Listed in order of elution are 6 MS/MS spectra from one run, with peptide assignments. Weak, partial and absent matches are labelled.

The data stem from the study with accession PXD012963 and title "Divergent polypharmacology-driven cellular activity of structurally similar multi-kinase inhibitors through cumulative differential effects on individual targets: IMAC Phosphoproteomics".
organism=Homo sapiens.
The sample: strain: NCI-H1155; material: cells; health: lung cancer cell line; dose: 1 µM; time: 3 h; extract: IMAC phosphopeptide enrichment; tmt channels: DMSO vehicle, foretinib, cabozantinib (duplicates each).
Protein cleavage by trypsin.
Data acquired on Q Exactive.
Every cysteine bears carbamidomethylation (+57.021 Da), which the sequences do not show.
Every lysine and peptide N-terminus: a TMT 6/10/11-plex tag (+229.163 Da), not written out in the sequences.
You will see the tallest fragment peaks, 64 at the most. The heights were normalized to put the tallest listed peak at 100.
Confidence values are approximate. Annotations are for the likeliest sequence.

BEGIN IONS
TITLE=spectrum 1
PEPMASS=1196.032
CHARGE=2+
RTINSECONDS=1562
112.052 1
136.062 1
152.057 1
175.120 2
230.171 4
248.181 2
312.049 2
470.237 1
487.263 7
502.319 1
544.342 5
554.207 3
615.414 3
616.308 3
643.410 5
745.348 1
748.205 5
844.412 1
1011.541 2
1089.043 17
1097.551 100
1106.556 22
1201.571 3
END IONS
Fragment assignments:
487.263 → y4
643.410 → b4
544.342 → b3
230.171 → cleaved tag
615.414 → a4
1201.571 → y10
616.308 → y5
175.120 → y1
844.412 → y7
745.348 → y6
470.237 → y4-NH3
Sequence: ASRVPS(+79.97)S(+79.97)DEEVVEEPQSR at M+1 [0.85]

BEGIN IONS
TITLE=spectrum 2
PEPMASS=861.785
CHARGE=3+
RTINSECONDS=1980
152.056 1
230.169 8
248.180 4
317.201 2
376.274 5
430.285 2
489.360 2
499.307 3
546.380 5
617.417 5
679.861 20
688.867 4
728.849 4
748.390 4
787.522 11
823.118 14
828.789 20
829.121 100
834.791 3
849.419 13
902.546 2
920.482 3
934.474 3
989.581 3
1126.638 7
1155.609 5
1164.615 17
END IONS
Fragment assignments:
829.121 → precursor-H3PO4^3 13C
828.789 → precursor-H3PO4^3
679.861 → b8-H3PO4^2
849.419 → b11-H3PO4^2
787.522 → y6
230.169 → cleaved tag
1126.638 → y9
376.274 → y1
546.380 → y3
617.417 → y4
728.849 → b8^2
748.390 → b9-H3PO4^2
934.474 → b13-H3PO4^2
989.581 → y8
499.307 → b3-H3PO4
902.546 → y7
317.201 → b1
430.285 → b2
489.360 → y2
Sequence: SLS(+79.97)EEKEDHSDGLAGLK at M+1 [0.98]

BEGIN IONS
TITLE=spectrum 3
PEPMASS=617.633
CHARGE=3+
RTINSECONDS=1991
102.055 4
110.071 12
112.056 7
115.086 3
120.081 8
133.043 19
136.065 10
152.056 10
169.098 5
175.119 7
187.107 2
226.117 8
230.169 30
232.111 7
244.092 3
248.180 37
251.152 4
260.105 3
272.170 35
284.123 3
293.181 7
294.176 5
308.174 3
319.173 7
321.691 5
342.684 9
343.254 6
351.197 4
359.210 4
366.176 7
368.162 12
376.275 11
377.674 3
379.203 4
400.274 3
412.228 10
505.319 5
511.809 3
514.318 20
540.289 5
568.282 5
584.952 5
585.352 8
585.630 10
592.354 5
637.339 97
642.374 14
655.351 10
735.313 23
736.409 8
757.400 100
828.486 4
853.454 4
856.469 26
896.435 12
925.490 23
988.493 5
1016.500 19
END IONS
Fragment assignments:
757.400 → b6
637.339 → y6-H3PO4
272.170 → y2
230.169 → cleaved tag
856.469 → b7
735.313 → y6
514.318 → b3
1016.500 → b8
133.043 → imm C(cam)
642.374 → b5
896.435 → y8-H3PO4
368.162 → y6^2
412.228 → y4-H3PO4
585.352 → b4
736.409 → y7-H3PO4
226.117 → PQ internal
232.111 → VC-CO internal
175.119 → y1
319.173 → y6-H3PO4^2
343.254 → b1
540.289 → y5-H3PO4
400.274 → b2
244.092 → AGD internal
260.105 → VC internal
Sequence: LGNAGDVCVPQAS(+79.97)PR at M+1 [0.99]

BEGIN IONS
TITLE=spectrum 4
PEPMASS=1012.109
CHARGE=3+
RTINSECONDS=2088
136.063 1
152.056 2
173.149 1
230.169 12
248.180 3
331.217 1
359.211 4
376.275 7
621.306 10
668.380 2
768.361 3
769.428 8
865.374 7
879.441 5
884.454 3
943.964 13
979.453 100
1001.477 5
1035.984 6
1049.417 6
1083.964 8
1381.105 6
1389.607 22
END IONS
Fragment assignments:
943.964 → y11^2
230.169 → cleaved tag
621.306 → b3
1083.964 → b14-H3PO4^2
769.428 → y4
865.374 → b5
376.275 → y1
1035.984 → y13-H3PO4^2
1049.417 → b7-H3PO4
879.441 → y10^2
1001.477 → y12^2
359.211 → b1
884.454 → y5
768.361 → b9-H3PO4^2
668.380 → y3
331.217 → a1
Sequence: EFDEDS(+79.97)DEKEEEEDTYEK at M+1 [0.99]

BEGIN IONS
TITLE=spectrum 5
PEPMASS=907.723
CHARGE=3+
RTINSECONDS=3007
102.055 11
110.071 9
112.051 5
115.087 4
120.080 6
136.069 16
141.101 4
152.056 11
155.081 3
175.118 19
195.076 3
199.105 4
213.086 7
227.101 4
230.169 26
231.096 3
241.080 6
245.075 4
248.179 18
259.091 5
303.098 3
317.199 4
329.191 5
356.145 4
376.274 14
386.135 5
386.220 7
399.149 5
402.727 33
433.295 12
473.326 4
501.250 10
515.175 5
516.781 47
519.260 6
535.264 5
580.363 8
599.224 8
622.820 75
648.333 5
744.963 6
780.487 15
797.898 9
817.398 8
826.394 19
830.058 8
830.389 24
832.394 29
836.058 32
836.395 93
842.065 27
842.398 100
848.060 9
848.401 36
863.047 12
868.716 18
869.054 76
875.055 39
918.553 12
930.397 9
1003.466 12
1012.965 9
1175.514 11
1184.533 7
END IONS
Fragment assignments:
622.820 → y11^2
516.781 → y9^2
402.727 → y7^2
230.169 → cleaved tag
175.118 → y1
102.055 → imm E
501.250 → b3-H3PO4
797.898 → y15-H3PO4^2
930.397 → b7-H3PO4
599.224 → b3
386.220 → b2-H3PO4
535.264 → y5
317.199 → b1
Sequence: SS(+79.97)DEENGPPSS(+79.97)PDLDRIAASMR at M+1 [0.65]; SS(+79.97)DEENGPPS(+79.97)SPDLDRIAASMR at M+1 [0.15]; S(+79.97)SDEENGPPSS(+79.97)PDLDRIAASMR at M+1 [0.05]
These differ only in where the modification sits.

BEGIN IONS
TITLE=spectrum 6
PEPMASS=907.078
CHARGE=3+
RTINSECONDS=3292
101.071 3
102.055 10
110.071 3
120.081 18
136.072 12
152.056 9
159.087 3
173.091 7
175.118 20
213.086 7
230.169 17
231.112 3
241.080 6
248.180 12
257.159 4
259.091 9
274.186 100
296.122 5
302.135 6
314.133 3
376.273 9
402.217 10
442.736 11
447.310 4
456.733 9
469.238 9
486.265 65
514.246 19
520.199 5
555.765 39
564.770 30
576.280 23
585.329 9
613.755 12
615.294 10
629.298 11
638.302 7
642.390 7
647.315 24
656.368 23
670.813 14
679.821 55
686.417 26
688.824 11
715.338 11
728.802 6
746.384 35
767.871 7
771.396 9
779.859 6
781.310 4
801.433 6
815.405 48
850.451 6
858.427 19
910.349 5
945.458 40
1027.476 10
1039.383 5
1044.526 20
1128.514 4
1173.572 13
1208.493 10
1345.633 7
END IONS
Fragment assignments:
274.186 → y2
486.265 → y4
815.405 → b7-H3PO4
945.458 → y9
746.384 → b6
647.315 → b5
656.368 → y6
576.280 → b4
175.118 → y1
1044.526 → y10
858.427 → y8
120.081 → imm F
230.169 → cleaved tag
1173.572 → y11
1208.493 → b10-H2O
102.055 → imm E
1027.476 → b9-H3PO4
585.329 → y5
771.396 → y7
469.238 → y4-NH3
173.091 → TA internal
213.086 → PD internal
302.135 → TAE internal
296.122 → PDT-H2O internal
257.159 → y2-NH3
314.133 → PDT internal
Sequence: GSSDAVS(+79.97)PDTFTAEVSSDAVPDVR at M+1 [0.99]